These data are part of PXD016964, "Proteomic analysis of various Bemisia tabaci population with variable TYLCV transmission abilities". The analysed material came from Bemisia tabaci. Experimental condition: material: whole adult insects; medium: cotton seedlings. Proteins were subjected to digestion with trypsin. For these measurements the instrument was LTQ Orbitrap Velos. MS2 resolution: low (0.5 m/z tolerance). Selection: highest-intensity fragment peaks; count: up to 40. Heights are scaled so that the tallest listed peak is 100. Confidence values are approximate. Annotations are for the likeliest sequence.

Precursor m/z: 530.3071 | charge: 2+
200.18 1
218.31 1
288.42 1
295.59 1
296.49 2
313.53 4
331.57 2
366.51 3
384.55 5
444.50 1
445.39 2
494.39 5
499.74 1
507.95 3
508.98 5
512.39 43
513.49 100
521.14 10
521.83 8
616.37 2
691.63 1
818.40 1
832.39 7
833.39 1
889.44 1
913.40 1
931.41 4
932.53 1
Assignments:
  616.37 y5
  366.51 y6²⁺ +D
  832.39 y7 +T
  931.41 y8 +V
  521.14 precursor-H2O²⁺
  833.39 y7 iso1
  932.53 y8 iso1
Best match: KVTDELNLK
Estimated confidence: probable
PTMs: none
Elemental formula: C46H82N12O16
Precursor mass error: +2.3 ppm
Cleavages seen: 4 of 8